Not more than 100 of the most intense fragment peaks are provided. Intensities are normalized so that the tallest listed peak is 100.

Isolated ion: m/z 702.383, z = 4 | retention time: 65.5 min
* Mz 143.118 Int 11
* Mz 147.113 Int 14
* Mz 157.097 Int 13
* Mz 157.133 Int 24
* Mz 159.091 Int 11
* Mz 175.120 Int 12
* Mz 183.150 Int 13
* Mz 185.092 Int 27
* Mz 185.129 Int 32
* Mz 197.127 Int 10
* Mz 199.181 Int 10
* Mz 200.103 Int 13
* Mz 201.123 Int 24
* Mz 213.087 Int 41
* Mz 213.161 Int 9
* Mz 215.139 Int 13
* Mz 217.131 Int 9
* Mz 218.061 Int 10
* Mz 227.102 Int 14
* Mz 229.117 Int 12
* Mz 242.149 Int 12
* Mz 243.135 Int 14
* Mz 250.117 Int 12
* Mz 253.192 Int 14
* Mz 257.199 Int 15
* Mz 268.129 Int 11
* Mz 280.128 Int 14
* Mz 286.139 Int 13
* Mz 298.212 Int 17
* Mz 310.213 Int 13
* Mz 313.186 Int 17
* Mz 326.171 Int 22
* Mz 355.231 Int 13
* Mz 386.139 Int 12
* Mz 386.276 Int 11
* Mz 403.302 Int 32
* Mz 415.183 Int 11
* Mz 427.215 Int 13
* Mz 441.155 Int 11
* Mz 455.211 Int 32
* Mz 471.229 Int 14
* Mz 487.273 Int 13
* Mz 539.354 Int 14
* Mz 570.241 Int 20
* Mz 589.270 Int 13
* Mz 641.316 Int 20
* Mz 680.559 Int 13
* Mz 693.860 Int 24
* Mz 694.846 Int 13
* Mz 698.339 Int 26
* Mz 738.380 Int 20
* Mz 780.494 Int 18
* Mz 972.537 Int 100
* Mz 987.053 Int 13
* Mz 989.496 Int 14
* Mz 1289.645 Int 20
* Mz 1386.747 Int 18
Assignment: ALLAQIGLPDLEVSPSTEPEDLDKKK
P(correct): 0.90
Elemental formula: C124H208N30O43
Calculated mass: 2805.5012 Da
Backbone bonds with an ion: 8 of 25
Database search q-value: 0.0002
Observed mass: 2805.503 Da
Order taken from the database: A1-L2, A4-L8, P9-S14, S16-E18, P19-D23
Ions assigned: 147.11 y1 | 157.13 a2 | 185.13 b2 | 257.20 y2-H2O | 268.13 int. PST-H2O | 286.14 int. PST | 298.21 b3 | 313.19 int. LAQ | 326.17 int. LPD | 386.28 y3-NH3 | 403.30 y3 | 415.18 int. PSTE | 455.21 int. PDLE | 570.24 int. PEDLD | 641.32 int. PDLEVS | 693.86 y12++ | 698.34 int. PEDLDK | 780.49 b8 | 972.54 y8 | 1289.65 y11

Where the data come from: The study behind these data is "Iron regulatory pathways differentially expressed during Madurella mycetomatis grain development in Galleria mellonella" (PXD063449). Species sampled: Madurella mycetomatis. Sample conditions: strain: MM55; material: mycelia; treatment: iron limitation; time: 7 days; medium: iron-deplete yeast nitrogen base with glucose and glutamine, pH 6.5; extract: SDS lysate, FASP tryptic digest. Proteolytic enzyme: trypsin. Mass spectrometer Q Exactive, fragmentation HCD.